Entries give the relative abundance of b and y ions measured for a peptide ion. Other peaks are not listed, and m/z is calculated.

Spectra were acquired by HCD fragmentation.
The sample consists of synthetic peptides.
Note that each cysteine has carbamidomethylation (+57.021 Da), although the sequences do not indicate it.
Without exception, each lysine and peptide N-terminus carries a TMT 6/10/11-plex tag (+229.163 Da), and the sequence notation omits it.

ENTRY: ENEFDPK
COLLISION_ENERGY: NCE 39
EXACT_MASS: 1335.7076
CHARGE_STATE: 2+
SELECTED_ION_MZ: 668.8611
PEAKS
359.2128 / 9 <b(1)>
376.2757 / 8 <y(1)>
473.2557 / 6 <b(2)>
473.3285 / 100 <y(2)>
588.3555 / 2 <y(3)>
602.2983 / 10 <b(3)>
735.4238 / 2 <y(4)>
749.3668 / 5 <b(4)>
864.3937 / 55 <b(5)>
978.5094 / 2 <y(6)>
$$$$

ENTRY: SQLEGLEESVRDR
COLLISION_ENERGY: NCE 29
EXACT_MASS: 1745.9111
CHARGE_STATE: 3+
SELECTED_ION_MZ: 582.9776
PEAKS
175.1190 / 35 <y(1)>
290.1459 / 4 <y(2)>
316.6774 / 20 <y(5)^2+>
381.1987 / 27 <y(6)^2+>
445.2608 / 6 <b(2)>
445.7200 / 3 <y(7)^2+>
530.7727 / 39 <y(9)^2+>
558.3448 / 8 <b(3)>
595.2940 / 1 <y(10)^2+>
632.3475 / 4 <y(5)>
651.8361 / 3 <y(11)^2+>
687.3875 / 21 <b(4)>
715.8654 / 4 <y(12)^2+>
729.3935 / 6 <b(11)^2+>
744.4089 / 26 <b(5)>
761.3900 / 2 <y(6)>
786.9070 / 100 <b(12)^2+>
857.4930 / 10 <b(6)>
890.4326 / 3 <y(7)>
986.5356 / 12 <b(7)>
1115.5781 / 8 <b(8)>
$$$$

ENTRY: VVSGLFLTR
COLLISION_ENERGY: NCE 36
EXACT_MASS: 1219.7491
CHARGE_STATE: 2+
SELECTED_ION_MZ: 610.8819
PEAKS
175.1190 / 90 <y(1)>
276.1666 / 9 <y(2)>
329.2386 / 50 <b(1)>
389.2507 / 4 <y(3)>
428.3070 / 24 <b(2)>
515.3391 / 18 <b(3)>
536.3191 / 5 <y(4)>
572.3605 / 31 <b(4)>
685.4446 / 87 <b(5)>
706.4246 / 21 <y(6)>
793.4567 / 48 <y(7)>
832.5130 / 100 <b(6)>
892.5251 / 98 <y(8)>
945.5970 / 42 <b(7)>
1046.6448 / 32 <b(8)>
$$$$

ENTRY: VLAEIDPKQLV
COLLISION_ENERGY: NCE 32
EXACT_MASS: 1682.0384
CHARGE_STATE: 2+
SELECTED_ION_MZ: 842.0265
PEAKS
329.2386 / 32 <b(1)>
442.3227 / 21 <b(2)>
513.3598 / 14 <b(3)>
642.4024 / 18 <b(4)>
662.9156 / 11 <b(8)^2+>
726.9449 / 21 <b(9)^2+>
755.4865 / 7 <b(5)>
783.4870 / 21 <b(10)^2+>
813.5396 / 100 <y(5)>
870.5134 / 75 <b(6)>
928.5665 / 7 <y(6)>
1041.6505 / 4 <y(7)>
1170.6931 / 4 <y(8)>
1241.7302 / 7 <y(9)>
1354.8143 / 7 <y(10)>
$$$$

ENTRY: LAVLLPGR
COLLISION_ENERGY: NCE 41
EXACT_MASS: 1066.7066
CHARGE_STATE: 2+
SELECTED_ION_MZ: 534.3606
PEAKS
175.1190 / 51 <y(1)>
232.1404 / 3 <y(2)>
329.1932 / 47 <y(3)>
343.2543 / 36 <b(1)>
414.2914 / 54 <b(2)>
442.2773 / 13 <y(4)>
513.3598 / 100 <b(3)>
555.3613 / 17 <y(5)>
626.4438 / 98 <b(4)>
654.4297 / 16 <y(6)>
725.4669 / 48 <y(7)>
739.5280 / 30 <b(5)>
$$$$

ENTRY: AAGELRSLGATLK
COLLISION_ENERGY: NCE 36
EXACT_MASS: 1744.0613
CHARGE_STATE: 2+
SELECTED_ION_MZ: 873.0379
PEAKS
301.2073 / 30 <b(1)>
372.2444 / 18 <b(2)>
376.2757 / 100 <y(1)>
429.2659 / 8 <b(3)>
489.3598 / 23 <y(2)>
537.8453 / 7 <y(8)^2+>
558.3085 / 30 <b(4)>
578.3378 / 5 <b(10)^2+>
590.4075 / 16 <y(3)>
594.3873 / 54 <y(9)^2+>
628.8616 / 9 <b(11)^2+>
658.9086 / 3 <y(10)^2+>
661.4446 / 7 <y(4)>
671.3926 / 15 <b(5)>
685.4037 / 8 <b(12)^2+>
687.4193 / 5 <y(11)^2+>
718.4661 / 24 <y(5)>
722.9379 / 6 <y(12)^2+>
827.4937 / 16 <b(6)>
831.5501 / 14 <y(6)>
914.5257 / 3 <b(7)>
918.5822 / 25 <y(7)>
1027.6097 / 4 <b(8)>
1084.6312 / 3 <b(9)>
1155.6683 / 4 <b(10)>
1187.7673 / 9 <y(9)>
1256.7161 / 5 <b(11)>
1369.8000 / 7 <b(12)>
1373.8314 / 4 <y(11)>
1444.8685 / 3 <y(12)>
$$$$

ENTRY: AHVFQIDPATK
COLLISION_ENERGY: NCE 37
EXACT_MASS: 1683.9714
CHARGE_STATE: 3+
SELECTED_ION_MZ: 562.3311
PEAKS
219.6367 / 7 <b(2)^2+>
269.1710 / 18 <b(3)^2+>
301.2073 / 10 <b(1)>
323.2103 / 14 <y(4)^2+>
342.7052 / 16 <b(4)^2+>
376.2757 / 18 <y(1)>
406.7345 / 39 <b(5)^2+>
437.2658 / 3 <y(6)^2+>
438.2662 / 68 <b(2)>
463.2765 / 2 <b(6)^2+>
477.3234 / 40 <y(2)>
520.7900 / 8 <b(7)^2+>
537.3347 / 54 <b(3)>
548.3605 / 27 <y(3)>
645.4133 / 100 <y(4)>
684.4031 / 36 <b(4)>
760.4402 / 18 <y(5)>
812.4617 / 15 <b(5)>
873.5243 / 4 <y(6)>
925.5457 / 2 <b(6)>
1040.5726 / 8 <b(7)>
$$$$

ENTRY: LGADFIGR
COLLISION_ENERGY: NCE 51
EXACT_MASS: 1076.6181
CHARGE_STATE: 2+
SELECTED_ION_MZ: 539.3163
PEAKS
175.1190 / 52 <y(1)>
232.1404 / 15 <y(2)>
343.2543 / 18 <b(1)>
345.2245 / 5 <y(3)>
400.2757 / 17 <b(2)>
471.3128 / 18 <b(3)>
492.2929 / 32 <y(4)>
586.3398 / 100 <b(4)>
607.3198 / 2 <y(5)>
733.4082 / 4 <b(5)>
735.3784 / 3 <y(7)>
$$$$